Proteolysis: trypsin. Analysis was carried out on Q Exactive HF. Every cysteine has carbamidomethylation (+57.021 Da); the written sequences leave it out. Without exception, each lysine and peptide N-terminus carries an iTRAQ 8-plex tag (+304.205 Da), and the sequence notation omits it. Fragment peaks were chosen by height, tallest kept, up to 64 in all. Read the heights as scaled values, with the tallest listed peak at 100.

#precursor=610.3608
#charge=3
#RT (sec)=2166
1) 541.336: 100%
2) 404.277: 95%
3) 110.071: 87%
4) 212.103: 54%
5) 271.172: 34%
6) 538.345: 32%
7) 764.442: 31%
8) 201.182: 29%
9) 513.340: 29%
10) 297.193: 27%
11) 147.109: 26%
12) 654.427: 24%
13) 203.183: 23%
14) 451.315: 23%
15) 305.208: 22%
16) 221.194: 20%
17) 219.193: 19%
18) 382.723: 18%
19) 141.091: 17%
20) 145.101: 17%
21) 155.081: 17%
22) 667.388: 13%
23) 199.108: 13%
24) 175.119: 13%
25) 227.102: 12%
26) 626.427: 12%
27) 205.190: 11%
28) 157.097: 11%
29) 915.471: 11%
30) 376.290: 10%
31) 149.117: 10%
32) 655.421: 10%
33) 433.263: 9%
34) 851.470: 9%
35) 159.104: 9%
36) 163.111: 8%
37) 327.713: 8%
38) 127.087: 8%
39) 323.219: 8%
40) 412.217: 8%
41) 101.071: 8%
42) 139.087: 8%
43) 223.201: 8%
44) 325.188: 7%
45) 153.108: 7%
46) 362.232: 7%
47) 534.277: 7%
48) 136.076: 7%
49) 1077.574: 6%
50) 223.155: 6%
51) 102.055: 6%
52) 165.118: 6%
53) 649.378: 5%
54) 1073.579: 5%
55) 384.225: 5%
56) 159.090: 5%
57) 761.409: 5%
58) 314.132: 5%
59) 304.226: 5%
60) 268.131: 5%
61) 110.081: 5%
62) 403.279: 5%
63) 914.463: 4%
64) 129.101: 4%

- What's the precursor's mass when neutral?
  The m/z less the proton mass (1.00728), all multiplied by 3, is 1828.061 Da.

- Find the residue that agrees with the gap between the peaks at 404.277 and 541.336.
  Spacing 137.059 -> histidine (H), residue mass 137.059.

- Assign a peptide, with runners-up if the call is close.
  VHIPGGLSPESK [0.99]

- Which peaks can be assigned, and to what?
  102.055 = imm(E), 110.071 = imm(H), 127.087 = int(PG-CO), 155.081 = int(PG), 199.108 = int(PE-CO), 212.103 = int(PGG), 227.102 = int(PE), 271.172 = b2²⁺, 305.208 = whole tag, 314.132 = int(SPE), 325.188 = y3-H2O²⁺, 327.713 = b3²⁺, 382.723 = y4²⁺, 404.277 = b1, 412.217 = int(PGGLS), 433.263 = b6²⁺, 451.315 = y1, 513.340 = a2, 538.345 = y2, 541.336 = b2, 626.427 = a3, 649.378 = y3-H2O, 654.427 = b3, 667.388 = y3, 764.442 = y4, 851.470 = y5

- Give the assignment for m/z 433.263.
  The peak at m/z 433.263 is b6²⁺: the first 6 residues (VHIPGG), charge 2+.

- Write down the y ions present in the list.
  y1, y2, y3, y4 and y5.

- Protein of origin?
  Selenocysteine-specific elongation factor (EEFSEC, A0A452FKK8), residues 522 to 533.